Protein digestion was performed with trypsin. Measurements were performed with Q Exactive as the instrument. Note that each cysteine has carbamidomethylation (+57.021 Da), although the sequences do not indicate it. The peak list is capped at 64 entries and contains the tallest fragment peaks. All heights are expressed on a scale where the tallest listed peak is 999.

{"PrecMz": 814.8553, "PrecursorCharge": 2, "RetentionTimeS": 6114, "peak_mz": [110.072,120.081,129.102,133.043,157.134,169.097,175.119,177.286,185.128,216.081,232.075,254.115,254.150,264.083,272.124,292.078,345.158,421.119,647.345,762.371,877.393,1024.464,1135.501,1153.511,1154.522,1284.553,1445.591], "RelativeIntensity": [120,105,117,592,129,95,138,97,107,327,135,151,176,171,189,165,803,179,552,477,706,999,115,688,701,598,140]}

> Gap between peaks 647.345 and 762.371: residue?
The distance between the peaks is 115.026, which fits the residue mass of aspartate (D), 115.027.

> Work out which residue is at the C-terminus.
Arginine (R).

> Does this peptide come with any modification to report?
The answer is no.

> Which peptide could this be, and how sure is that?
1) IACMEFDDSTNGLR	0.99

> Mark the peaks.
120.081 (imm. F), 133.043 (imm. C(cam)), 157.134 (a2), 175.119 (y1), 185.128 (b2), 232.075 (int AC), 264.083 (int CM-CO), 292.078 (int CM), 345.158 (b3), 421.119 (int CME), 647.345 (y6), 762.371 (y7), 877.393 (y8), 1024.464 (y9), 1135.501 (y10-H2O), 1153.511 (y10), 1154.522 (y10 isotope), 1284.553 (y11)

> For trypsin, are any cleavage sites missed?
It has none.

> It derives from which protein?
Cleavage and polyadenylation specificity factor subunit (SHCRBa_014_A20_F_120, A0A059PZC9, Saccharum hybrid), residues 146 to 159.